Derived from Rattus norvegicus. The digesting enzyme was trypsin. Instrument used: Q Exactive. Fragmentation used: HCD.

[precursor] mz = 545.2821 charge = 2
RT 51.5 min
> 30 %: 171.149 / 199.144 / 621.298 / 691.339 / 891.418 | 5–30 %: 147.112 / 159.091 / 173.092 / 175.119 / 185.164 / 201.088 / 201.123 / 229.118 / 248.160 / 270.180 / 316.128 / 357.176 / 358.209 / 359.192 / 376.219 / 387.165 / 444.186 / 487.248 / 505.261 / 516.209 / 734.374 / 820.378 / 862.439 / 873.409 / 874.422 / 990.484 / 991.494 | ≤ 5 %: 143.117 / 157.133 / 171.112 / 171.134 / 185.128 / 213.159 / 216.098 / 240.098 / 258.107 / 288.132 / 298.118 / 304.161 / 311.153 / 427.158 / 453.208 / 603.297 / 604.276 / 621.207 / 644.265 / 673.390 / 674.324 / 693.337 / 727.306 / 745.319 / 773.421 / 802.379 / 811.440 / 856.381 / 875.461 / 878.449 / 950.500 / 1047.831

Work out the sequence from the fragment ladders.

Precursor m/z 545.2821, charge 2+, neutral mass 1088.550 Da.

y series, C-terminal residue first, counted from water plus a proton (19.018):
y1 147.112: +128.094 = K
y2 248.160: +101.048 = T
y3 376.219: +128.059 = Q
y4 505.261: +129.042 = E
y5 691.339: +186.078 = W
y6 820.378: +129.039 = E
y7 891.418: +71.040 = A
y8 990.484: +99.066 = V
From the last y ion to the whole peptide (MH+): 99.07 = V

b ions in order from the N-terminus, measured from a proton (1.007):
b2 199.144: +198.137 = a gap consistent with V + V
b3 270.180: +71.036 = A

The match is VVAEWEQTK (calculated mass 1088.550 Da).

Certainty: very high
Fragment assignments:
143.117 → internal VA-CO
147.112 → y1+
159.091 → immonium W
171.112 → internal VA
171.149 → a2+
173.092 → internal AE-CO
199.144 → b2+
201.088 → internal AE
240.098 → internal EQ-H2O
248.160 → y2+
258.107 → internal EQ
270.180 → b3+
288.132 → internal EW-CO
298.118 → internal EW-H2O
316.128 → internal EW
358.209 → y3-H2O+
359.192 → y3-NH3+
376.219 → y3+
387.165 → internal AEW
444.186 → internal WEQ
487.248 → y4-H2O+
505.261 → y4+
516.209 → internal AEWE
691.339 → y5+
820.378 → y6+
873.409 → y7-H2O+
891.418 → y7+
990.484 → y8+